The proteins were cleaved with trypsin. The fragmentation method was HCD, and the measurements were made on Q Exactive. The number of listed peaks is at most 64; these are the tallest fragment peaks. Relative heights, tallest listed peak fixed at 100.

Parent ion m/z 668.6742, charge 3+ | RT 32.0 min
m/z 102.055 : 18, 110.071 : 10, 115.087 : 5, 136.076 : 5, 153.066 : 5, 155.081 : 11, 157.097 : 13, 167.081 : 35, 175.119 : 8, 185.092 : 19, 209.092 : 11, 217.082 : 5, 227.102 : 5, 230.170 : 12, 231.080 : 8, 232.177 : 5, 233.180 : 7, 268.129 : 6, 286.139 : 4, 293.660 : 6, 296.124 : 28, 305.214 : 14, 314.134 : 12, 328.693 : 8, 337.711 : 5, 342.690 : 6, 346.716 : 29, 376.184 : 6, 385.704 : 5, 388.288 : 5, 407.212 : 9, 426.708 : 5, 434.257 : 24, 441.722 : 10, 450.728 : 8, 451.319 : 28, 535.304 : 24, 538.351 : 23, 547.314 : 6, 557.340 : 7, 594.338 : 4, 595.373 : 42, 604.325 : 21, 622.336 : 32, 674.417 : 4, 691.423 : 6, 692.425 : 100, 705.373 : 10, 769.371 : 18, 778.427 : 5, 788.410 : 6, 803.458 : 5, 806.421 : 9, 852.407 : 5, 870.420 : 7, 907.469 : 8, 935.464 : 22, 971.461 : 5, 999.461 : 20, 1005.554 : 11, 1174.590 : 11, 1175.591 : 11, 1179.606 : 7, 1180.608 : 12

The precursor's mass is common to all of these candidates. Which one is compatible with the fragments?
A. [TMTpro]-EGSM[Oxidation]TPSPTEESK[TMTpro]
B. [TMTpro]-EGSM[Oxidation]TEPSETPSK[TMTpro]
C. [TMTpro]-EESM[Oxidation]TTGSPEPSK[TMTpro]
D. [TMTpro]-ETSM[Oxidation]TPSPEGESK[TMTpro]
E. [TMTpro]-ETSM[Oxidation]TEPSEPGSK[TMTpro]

E, i.e. [TMTpro]-ETSM[Oxidation]TEPSEPGSK[TMTpro]. Per candidate, the matched b and y ions number 3 for A, 3 for B, 6 for C, 7 for D and 12 for E.

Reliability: almost certain, 99%
Fragment assignments: y1+ = 451.32; y2+ = 538.35; y3+ = 595.37; y4+ = 692.43; y4++ = 346.72; y7+ = 1005.55; b1+ = 434.26; b2+ = 535.30; b3+ = 622.34; b4+ = 769.37; b5+ = 870.42; b6+ = 999.46; y4-H2O+ = 674.42; y4-H2O++ = 337.71; y5-H2O+ = 803.46; b3-H2O+ = 604.33; b4-CH4SO+ = 705.37; b5-CH4SO+ = 806.42; b5-H2O+ = 852.41; b6-CH4SO+ = 935.46; a3+ = 594.34; a6+ = 971.46; int PG = 155.08; int PS-CO = 157.10; int PS-H2O = 167.08; int PS = 185.09; int EP-H2O = 209.09; int SE = 217.08; int EP = 227.10; int EPS-H2O = 296.12; int EPS = 314.13; Imm-E = 102.06; tag ion = 305.21